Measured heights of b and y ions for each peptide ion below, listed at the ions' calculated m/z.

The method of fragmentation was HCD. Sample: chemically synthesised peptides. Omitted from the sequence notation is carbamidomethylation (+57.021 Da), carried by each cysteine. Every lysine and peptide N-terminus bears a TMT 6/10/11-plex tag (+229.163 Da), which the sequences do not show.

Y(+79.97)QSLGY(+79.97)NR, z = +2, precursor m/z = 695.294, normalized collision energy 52
175.119 100 y1+
289.162 18 y2+
473.200 72 b1+
532.192 5 y3+
589.213 14 y4+
601.258 39 b2+
688.290 21 b3+
702.297 8 y5+
789.329 6 y6+
801.375 7 b4+
858.396 8 b5+

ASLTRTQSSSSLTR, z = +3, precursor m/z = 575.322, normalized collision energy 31
175.119 82 y1+
276.167 7 y2+
301.207 10 b1+
369.193 2 y7++
379.740 30 b5++
388.239 8 b2+
389.251 3 y3+
430.264 6 b6++
476.283 8 y4+
483.746 6 y9++
494.293 8 b7++
501.323 24 b3+
537.809 5 b8++
561.797 6 y10++
563.315 20 y5+
581.325 7 b9++
602.371 14 b4+
612.321 4 y11++
624.841 12 b10++
650.347 28 y6+
668.357 67 b11++
668.863 46 y12++
712.379 26 y13++
724.899 81 b12++
737.379 47 y7+
775.423 100 b13++
865.437 15 y8+
966.485 30 y9+

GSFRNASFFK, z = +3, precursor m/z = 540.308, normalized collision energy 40
262.176 2 y2++
287.192 9 b1+
339.200 34 b4++
374.224 35 b2+
376.276 81 y1+
396.222 14 b5++
431.740 5 b6++
475.256 10 b7++
521.292 40 b3+
523.344 100 y2+
548.790 11 b8++
622.325 11 b9++
623.351 5 y8++
666.867 3 y9++
670.413 53 y3+
677.393 9 b4+
757.445 51 y4+
828.482 20 y5+
942.525 18 y6+
949.505 5 b7+
1096.574 5 b8+
1243.642 5 b9+